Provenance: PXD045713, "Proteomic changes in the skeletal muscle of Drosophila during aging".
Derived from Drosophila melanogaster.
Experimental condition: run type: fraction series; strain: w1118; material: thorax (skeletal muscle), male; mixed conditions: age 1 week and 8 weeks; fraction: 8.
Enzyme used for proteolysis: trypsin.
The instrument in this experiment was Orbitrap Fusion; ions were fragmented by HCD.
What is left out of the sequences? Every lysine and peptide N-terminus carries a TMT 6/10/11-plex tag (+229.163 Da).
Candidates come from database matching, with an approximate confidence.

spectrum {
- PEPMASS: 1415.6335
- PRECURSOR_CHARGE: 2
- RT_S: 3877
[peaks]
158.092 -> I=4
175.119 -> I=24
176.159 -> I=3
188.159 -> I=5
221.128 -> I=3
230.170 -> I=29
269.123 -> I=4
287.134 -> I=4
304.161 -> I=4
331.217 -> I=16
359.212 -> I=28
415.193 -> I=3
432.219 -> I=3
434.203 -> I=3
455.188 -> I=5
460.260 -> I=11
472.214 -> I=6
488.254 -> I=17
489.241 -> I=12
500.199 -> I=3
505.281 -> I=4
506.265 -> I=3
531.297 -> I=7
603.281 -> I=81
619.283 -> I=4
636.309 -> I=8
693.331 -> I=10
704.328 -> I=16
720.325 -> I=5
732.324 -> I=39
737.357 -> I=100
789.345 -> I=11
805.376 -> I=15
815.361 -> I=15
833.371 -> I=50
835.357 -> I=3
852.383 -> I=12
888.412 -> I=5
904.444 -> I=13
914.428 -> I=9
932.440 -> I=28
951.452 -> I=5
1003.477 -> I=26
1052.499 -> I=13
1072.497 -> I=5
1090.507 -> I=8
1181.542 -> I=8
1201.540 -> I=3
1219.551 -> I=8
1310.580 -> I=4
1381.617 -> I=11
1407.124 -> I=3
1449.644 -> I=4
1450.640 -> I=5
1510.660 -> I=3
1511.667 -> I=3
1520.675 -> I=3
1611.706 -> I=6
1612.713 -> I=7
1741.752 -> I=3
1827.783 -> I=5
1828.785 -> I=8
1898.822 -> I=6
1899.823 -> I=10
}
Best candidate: EEDETVASETEAEETVDTFGQER
Estimated confidence: 0.99
Also possible: none in contention
Elemental formula: C113[13C]4H181N28[15N]O52
Precursor mass error: +0.3 ppm
Share of listed intensity explained: 92%
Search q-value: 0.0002
Precursor neutral mass: 2829.252 Da
Stretches of unproven order: none
Identified fragments: 158.092 y1-NH3 | 175.119 y1 | 230.170 cleaved tag | 287.134 y2-NH3 | 304.161 y2 | 331.217 a1 | 359.212 b1 | 415.193 y3-NH3 | 432.219 y3 | 434.203 int. TFGQ | 460.260 a2 | 472.214 y4-NH3 | 488.254 b2 | 489.241 y4 | 603.281 b3 | 619.283 y5-NH3 | 636.309 y5 | 704.328 a4 | 720.325 y6-NH3 | 732.324 b4 | 737.357 y6 | 805.376 a5 | 815.361 b5-H2O | 833.371 b5 | 835.357 y7-NH3 | 852.383 y7 | 904.444 a6 | 914.428 b6-H2O | 932.440 b6 | 951.452 y8 | 1003.477 b7 | 1052.499 y9 | 1072.497 b8-H2O | 1090.507 b8 | 1181.542 y10 | 1201.540 b9-H2O | 1219.551 b9 | 1310.580 y11 | 1381.617 y12 | 1407.124 parent-NH3²⁺ | 1449.644 b11 | 1450.640 b11 M+1 | 1510.660 y13 | 1511.667 y13 M+1 | 1520.675 b12 | 1611.706 y14 | 1612.713 y14 M+1 | 1827.783 y16 | 1828.785 y16 M+1 | 1898.822 y17 | 1899.823 y17 M+1